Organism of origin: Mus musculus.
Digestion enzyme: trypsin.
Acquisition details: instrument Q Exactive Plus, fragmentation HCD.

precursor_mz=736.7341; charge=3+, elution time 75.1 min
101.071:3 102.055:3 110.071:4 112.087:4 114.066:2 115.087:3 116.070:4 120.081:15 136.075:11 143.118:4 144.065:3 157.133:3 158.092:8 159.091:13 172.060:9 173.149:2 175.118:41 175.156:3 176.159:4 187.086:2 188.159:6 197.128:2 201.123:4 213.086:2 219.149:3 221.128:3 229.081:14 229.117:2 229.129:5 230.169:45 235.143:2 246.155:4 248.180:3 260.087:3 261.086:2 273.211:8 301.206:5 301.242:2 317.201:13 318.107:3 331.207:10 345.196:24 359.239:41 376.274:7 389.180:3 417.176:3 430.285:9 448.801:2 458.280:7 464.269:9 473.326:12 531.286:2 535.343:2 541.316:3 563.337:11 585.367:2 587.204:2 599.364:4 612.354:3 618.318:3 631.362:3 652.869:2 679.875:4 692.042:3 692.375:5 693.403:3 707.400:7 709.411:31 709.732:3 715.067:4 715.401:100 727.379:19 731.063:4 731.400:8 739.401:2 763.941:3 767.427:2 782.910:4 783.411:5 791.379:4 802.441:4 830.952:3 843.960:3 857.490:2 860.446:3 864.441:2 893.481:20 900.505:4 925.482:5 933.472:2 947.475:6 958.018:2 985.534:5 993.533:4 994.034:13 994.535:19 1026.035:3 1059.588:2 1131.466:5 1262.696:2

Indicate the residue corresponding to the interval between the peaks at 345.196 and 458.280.
The match is leucine or isoleucine (L/I): gap 113.084, residue mass 113.084.

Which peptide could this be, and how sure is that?
1) (+229.16)-DLM(+15.99)ADLK(+229.16)SEISGDLAR - high, 99%

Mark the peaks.
175.118 y1, 246.155 y2, 359.239 y3, 531.286 y5, 618.318 y6, 731.400 y7, 860.446 y8, 947.475 y9, 652.869 y10^2, 709.411 y11^2, 802.441 y13^2, 345.196 b1, 458.280 b2, 791.379 b5, 631.362 b7^2, 739.401 b9^2, 925.482 b13^2, 158.092 y1-17, 229.129 y2-17, 541.316 b3-64, 612.354 b4-64, 727.379 b5-64, 830.952 b11-17^2, 317.201 a1, 430.285 a2, 715.401 p-64^3, 731.063 p-17^3, 260.087 int. SGD, 102.055 immonium E, 112.087 immonium R-17, 230.169 intact tag

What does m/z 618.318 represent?
The peak at m/z 618.318 is the ion y6, which here means the last 6 residues (SGDLAR), charge 1+.

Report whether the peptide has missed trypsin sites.
1, C-terminal to K7.